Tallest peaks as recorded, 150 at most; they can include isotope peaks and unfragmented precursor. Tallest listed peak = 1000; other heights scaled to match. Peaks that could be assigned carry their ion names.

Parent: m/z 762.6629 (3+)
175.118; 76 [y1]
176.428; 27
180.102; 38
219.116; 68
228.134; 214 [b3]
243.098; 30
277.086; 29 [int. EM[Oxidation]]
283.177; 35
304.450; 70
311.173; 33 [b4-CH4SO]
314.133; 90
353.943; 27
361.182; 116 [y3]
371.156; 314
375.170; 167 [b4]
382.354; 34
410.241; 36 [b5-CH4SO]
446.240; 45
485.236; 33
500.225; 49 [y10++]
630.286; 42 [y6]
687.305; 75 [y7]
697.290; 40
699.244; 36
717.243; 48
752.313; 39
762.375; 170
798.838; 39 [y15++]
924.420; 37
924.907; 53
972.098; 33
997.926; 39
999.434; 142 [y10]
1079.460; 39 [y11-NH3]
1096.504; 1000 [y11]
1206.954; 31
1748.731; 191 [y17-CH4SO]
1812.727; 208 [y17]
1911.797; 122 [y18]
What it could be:
  GGLM[Oxidation]VSEM[Oxidation]ESHPPSQGPGDGER | 90%
Formula: C91H144N28O37S2
Monoisotopic mass: 2284.9689 Da
Precursor error: -0.9 ppm
Protein's organism: Homo sapiens
Neutral mass: 2284.967 Da
Order taken from the database: G1-L3, S6-E7, M8-H11, P13-Q15, P17-D19, G20-E21

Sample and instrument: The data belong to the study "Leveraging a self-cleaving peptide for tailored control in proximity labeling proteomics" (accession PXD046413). organism=Homo sapiens. Sample conditions: material: cells; extract: streptavidin pull-down of biotinylated proteins. Cleavage enzyme: trypsin. Source instrument: Q Exactive HF. Peaks come from MaxQuant's processed lists, in which most multiply charged fragments are given as 1+.